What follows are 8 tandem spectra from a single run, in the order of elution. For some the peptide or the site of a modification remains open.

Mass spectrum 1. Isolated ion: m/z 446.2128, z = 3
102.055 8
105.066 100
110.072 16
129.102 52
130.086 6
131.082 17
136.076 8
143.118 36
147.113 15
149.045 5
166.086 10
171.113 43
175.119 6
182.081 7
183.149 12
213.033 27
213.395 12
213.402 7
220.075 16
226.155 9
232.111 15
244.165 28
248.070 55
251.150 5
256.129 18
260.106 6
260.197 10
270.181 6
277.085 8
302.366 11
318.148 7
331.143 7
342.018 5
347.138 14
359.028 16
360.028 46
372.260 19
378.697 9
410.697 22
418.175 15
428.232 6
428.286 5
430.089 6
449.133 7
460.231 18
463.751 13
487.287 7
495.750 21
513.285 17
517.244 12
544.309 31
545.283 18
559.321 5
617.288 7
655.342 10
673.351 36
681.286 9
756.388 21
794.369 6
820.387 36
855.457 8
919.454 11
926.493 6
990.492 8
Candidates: {"SC[+57.0215]VAVM[+15.9949]EGDKPK": 0.99}
Molecular formula: C54H93N15O20S2
Theoretical neutral mass: 1335.6163 Da
Protein: Chaperone protein DnaK (dnaK, O32482)
Precursor neutral mass: 1335.617 Da
Order not fixed by the main ion series: S1-C2
Assigned peaks: E immonium (102.055), y1-H2O (129.102), y1-NH3 (130.086), y1 (147.113), a2 (220.075), y2-H2O (226.155), y2 (244.165), b2 (248.070), internal-VAV (270.181), internal-AVM[+15.9949] (318.148), internal-C[+57.0215]VA (331.143), b3 (347.138), y3 (372.260), y7-CH4SO++ (378.697), y7++ (410.697), b4 (418.175), y8-CH4SO++ (428.232), internal-M[+15.9949]EGD (449.133), y8++ (460.231), y9-CH4SO++ (463.751), y4 (487.287), y9++ (495.750), y10-CH4SO++ (513.285), b5 (517.244), y5 (544.309), y10++ (545.283), y6-H2O (655.342), y6 (673.351), y7-CH4SO (756.388), y7 (820.387), y8-CH4SO (855.457), y8 (919.454), y9-CH4SO (926.493), y9 (990.492)

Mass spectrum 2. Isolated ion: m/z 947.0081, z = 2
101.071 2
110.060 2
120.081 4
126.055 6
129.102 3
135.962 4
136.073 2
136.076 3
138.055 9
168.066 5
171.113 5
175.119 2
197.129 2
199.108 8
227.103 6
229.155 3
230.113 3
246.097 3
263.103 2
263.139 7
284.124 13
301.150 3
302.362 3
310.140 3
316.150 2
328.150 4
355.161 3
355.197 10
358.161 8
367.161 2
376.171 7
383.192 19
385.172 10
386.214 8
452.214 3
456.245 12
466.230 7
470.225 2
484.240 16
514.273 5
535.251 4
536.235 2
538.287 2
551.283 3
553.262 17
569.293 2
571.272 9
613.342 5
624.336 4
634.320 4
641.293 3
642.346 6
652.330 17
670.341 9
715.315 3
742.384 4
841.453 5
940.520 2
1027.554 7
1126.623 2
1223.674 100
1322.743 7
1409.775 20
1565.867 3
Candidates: {"TPEGVSVPVSVVEVQPNR": 0.99}
Molecular formula: C82H137N23O28
Theoretical neutral mass: 1892.0003 Da
Protein: Large ribosomal subunit protein uL3 (rplC, Q5ZYP3)
Precursor neutral mass: 1892.002 Da
Order not fixed by the main ion series: T1-P2, P16-N17
Assigned peaks: Q immonium (101.071), a2 (171.113), y1 (175.119), internal-VP (197.129), b2 (199.108), internal-PE (227.103), internal-PEG (284.124), b3-H2O (310.140), b3 (328.150), b4-H2O (367.161), internal-PEGV (383.192), b4 (385.172), y3 (386.214), a5 (456.245), b5-H2O (466.230), internal-PEGVS (470.225), b5 (484.240), y4 (514.273), b6-H2O (553.262), internal-PEGVSV (569.293), b6 (571.272), y5 (613.342), a7 (642.346), b7-H2O (652.330), b7 (670.341), y6 (742.384), y7 (841.453), y8 (940.520), y9 (1027.554), y10 (1126.623), y11 (1223.674), y12 (1322.743), y13 (1409.775), y15 (1565.867)

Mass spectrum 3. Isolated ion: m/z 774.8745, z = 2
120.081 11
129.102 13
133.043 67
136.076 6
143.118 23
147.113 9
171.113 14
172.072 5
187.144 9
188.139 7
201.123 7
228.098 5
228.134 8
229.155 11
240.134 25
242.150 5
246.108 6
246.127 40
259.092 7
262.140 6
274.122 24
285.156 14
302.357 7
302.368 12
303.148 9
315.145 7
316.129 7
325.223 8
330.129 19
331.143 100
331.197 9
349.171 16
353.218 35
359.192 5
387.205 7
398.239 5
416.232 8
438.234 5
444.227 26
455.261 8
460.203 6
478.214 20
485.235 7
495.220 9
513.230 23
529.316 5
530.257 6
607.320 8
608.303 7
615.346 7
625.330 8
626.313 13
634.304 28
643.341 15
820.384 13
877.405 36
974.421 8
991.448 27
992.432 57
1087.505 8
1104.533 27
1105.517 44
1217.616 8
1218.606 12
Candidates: {"GLC[+57.0215]IIN[+0.9840]GWGVESDK": 0.98}
Molecular formula: C67H105N17O23S
Theoretical neutral mass: 1547.7290 Da
Precursor neutral mass: 1547.734 Da
Order not fixed by the main ion series: G1-L2, G9-V10
Assigned peaks: y1-H2O (129.102), C(cam) immonium (133.043), a2 (143.118), y1 (147.113), b2 (171.113), internal-LC[+57.0215]-CO (246.127), y2 (262.140), internal-LC[+57.0215] (274.122), a3 (303.148), b3 (331.143), y3 (349.171), internal-LC[+57.0215]I (387.205), a4 (416.232), b4 (444.227), y4-H2O (460.203), y4 (478.214), y6 (634.304), y7 (820.384), y8 (877.405), y9-H2O (974.421), y9 (992.432), y10-H2O (1087.505), y10 (1105.517), y11 (1218.606)

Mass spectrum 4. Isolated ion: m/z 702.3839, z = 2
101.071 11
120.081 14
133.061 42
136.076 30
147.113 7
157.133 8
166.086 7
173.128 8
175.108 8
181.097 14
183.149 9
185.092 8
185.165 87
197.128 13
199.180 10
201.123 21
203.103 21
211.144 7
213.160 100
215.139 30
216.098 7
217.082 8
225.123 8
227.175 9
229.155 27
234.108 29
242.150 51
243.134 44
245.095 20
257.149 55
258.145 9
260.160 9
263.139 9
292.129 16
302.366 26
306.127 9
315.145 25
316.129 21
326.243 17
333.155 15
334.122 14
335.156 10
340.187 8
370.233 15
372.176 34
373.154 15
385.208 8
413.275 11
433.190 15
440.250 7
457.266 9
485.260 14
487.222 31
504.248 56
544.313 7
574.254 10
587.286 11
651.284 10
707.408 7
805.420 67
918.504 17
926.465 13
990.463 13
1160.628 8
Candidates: {"IEEIIPSIEFGR isolated at M+1": 0.60}
Precursor neutral mass: 1402.753 Da (M+1 peak)
Assigned peaks: F immonium (120.081), a2 (215.139), b2-H2O (225.123), b2 (243.134), b3 (372.176), a4 (457.266), b4 (485.260), y7 (805.420), y8 (918.504), y10 (1160.628)

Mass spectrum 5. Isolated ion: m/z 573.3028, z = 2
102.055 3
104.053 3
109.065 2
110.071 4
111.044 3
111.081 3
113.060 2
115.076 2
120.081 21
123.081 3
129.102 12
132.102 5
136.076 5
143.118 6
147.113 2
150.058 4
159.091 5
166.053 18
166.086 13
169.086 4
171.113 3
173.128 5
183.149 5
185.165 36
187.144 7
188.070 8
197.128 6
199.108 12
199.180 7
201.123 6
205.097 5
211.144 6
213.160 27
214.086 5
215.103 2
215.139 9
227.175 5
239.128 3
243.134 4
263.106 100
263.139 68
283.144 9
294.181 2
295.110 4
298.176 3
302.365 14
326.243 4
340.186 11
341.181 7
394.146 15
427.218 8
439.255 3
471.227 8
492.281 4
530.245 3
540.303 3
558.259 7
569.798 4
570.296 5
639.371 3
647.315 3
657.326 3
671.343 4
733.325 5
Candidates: {"VIISPLEMPM[+15.9949]": 0.99}
Molecular formula: C51H88N10O15S2
Theoretical neutral mass: 1144.5872 Da
Precursor neutral mass: 1144.591 Da
Order not fixed by the main ion series: V1-I2, P5-E7
Assigned peaks: E immonium (102.055), M immonium (104.053), y1 (166.053), a2 (185.165), y2-CH4SO (199.108), b2 (213.160), y2 (263.106), internal-ISP (298.176), b3 (326.243), internal-PLE (340.186), y3 (394.146), internal-SPLE (427.218), internal-PLEM (471.227), y6 (733.325)

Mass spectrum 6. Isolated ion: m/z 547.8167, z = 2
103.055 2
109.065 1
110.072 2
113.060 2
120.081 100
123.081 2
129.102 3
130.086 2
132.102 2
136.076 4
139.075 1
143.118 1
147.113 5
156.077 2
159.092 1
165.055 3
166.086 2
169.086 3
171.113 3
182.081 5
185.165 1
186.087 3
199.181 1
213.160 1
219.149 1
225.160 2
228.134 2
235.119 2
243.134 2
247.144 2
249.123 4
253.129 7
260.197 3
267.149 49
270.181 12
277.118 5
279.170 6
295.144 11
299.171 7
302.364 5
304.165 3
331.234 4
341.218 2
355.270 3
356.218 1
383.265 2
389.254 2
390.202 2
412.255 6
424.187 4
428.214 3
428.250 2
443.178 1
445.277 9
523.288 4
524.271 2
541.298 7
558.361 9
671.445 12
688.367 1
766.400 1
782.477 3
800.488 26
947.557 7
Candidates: {"FFELINAIK": 0.99}
Molecular formula: C54H83N11O13
Theoretical neutral mass: 1093.6172 Da
Protein: peptidoglycan glycosyltransferase (pbpC, A0AAN5PF18)
Precursor neutral mass: 1093.619 Da
Order not fixed by the main ion series: none
Assigned peaks: F immonium (120.081), y1-H2O (129.102), y1-NH3 (130.086), y1 (147.113), internal-NA (186.087), internal-IN (228.134), internal-EL (243.134), internal-FE-CO (249.123), y2 (260.197), a2 (267.149), internal-FE (277.118), b2 (295.144), internal-INA (299.171), y3 (331.234), internal-LIN (341.218), internal-ELI (356.218), internal-FEL (390.202), internal-LINA (412.255), b3 (424.187), y4-NH3 (428.250), y4 (445.277), y5 (558.361), y6 (671.445), y7-H2O (782.477), y7 (800.488), y8 (947.557)

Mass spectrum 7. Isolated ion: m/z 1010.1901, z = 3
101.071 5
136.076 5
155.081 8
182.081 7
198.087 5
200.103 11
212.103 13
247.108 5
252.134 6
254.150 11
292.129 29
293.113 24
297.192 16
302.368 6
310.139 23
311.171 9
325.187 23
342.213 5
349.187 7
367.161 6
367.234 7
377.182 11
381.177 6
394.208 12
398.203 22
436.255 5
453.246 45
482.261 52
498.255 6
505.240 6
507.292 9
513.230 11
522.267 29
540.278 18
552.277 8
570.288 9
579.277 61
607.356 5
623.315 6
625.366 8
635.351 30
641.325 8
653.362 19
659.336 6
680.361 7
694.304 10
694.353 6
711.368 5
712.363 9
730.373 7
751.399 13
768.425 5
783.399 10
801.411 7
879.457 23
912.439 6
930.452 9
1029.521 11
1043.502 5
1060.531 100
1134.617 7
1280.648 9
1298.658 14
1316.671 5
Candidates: {"GATTGSIAAAEVSTVPGGIQSIPGVLDPTAQY": 0.90}
Molecular formula: C132H214N34O47
Theoretical neutral mass: 3027.5401 Da
Precursor neutral mass: 3027.548 Da
Order not fixed by the main ion series: G1-A8, S13-V15, P16-I22, P23-L26, P28-T29
Assigned peaks: a2 (101.071), Y immonium (136.076), internal-PG (155.081), y1 (182.081), internal-AQ (200.103), b3-H2O (212.103), internal-VPG (254.150), y2-H2O (292.129), y2-NH3 (293.113), y2 (310.139), internal-VPGG (311.171), internal-PGGI (325.187), internal-IPGV (367.234), y3 (381.177), internal-PTAQ (398.203), internal-PGGIQ (453.246), internal-PGVLD (482.261), internal-PGGIQS (540.278), b7-H2O (570.288), y5 (579.277), b8-H2O (641.325), b8 (659.336), y6 (694.304), b9-H2O (712.363), b9 (730.373), b10-H2O (783.399), b10 (801.411), b11-H2O (912.439), b11 (930.452), b12 (1029.521), y10-NH3 (1043.502), y10 (1060.531), b15-H2O (1298.658), b15 (1316.671)

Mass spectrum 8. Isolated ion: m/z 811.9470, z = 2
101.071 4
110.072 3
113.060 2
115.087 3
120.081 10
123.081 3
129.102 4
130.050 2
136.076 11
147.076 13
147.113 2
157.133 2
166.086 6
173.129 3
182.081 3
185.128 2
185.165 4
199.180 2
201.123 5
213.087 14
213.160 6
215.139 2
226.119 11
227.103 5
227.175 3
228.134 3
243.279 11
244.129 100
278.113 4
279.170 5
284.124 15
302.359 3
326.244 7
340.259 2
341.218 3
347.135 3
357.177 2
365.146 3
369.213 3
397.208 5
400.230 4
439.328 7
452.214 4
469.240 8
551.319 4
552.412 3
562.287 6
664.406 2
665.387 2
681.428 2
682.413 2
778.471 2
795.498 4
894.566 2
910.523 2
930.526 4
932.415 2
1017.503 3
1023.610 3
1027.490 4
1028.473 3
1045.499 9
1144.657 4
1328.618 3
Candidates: {"VILLLNEVEMPQPQ": 0.99}
Molecular formula: C73H123N17O22S
Theoretical neutral mass: 1621.8749 Da
Precursor neutral mass: 1621.879 Da
Order not fixed by the main ion series: V1-I2, N6-E7, P11-Q12
Assigned peaks: Q immonium (101.071), y1-NH3 (130.050), y1 (147.076), a2 (185.165), internal-IL-CO (199.180), b2 (213.160), y2-H2O (226.119), y2-NH3 (227.103), internal-IL (227.175), internal-LN (228.134), y2 (244.129), b3 (326.244), internal-ILL (340.259), internal-LLN (341.218), internal-LNE (357.177), b4 (439.328), y4-NH3 (452.214), y4 (469.240), b5 (552.412), b7-NH3 (778.471), b7 (795.498), b8 (894.566), b9 (1023.610)

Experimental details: Taxonomy: Legionella pneumophila. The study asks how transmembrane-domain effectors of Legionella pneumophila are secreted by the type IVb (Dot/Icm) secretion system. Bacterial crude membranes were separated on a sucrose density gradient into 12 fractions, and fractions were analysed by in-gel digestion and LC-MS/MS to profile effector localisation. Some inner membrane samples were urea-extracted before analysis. Proteins were digested with trypsin. Instrument and fragmentation method: Q Exactive, HCD.